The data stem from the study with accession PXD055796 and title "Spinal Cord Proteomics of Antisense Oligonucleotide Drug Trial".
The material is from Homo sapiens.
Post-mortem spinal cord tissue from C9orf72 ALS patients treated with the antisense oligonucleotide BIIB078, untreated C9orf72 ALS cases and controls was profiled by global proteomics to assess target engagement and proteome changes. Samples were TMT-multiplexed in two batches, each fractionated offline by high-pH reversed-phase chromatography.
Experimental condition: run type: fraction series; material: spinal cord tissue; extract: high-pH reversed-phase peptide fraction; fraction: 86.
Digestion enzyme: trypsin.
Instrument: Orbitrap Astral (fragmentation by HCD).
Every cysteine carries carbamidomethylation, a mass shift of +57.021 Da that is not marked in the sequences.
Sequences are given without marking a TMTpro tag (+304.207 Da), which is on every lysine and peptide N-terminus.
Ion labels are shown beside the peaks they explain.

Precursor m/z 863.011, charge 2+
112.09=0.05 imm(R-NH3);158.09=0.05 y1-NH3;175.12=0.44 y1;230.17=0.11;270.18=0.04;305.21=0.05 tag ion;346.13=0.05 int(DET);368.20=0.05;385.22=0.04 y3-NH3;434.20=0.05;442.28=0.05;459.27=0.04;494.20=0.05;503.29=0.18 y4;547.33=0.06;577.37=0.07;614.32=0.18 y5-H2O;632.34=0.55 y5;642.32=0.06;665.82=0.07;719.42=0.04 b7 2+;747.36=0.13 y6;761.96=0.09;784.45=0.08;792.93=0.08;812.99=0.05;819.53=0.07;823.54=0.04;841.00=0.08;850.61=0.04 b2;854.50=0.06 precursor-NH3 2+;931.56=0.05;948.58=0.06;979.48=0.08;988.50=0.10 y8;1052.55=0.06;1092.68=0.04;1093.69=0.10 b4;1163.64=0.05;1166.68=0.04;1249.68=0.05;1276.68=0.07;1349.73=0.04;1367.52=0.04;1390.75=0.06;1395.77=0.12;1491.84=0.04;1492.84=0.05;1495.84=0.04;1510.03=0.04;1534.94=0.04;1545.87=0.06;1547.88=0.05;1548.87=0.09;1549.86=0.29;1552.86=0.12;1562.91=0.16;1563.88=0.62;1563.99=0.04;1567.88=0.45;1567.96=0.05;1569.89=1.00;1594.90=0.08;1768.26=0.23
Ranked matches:
1. KLQDETNLR, 0.99
Calculated monoisotopic mass: 1724.0078 Da | Bond coverage: 7 of 8 | Protein match: Glial fibrillary acidic protein (GFAP, P14136) | Position in protein: 154-162 | Taxon: Homo sapiens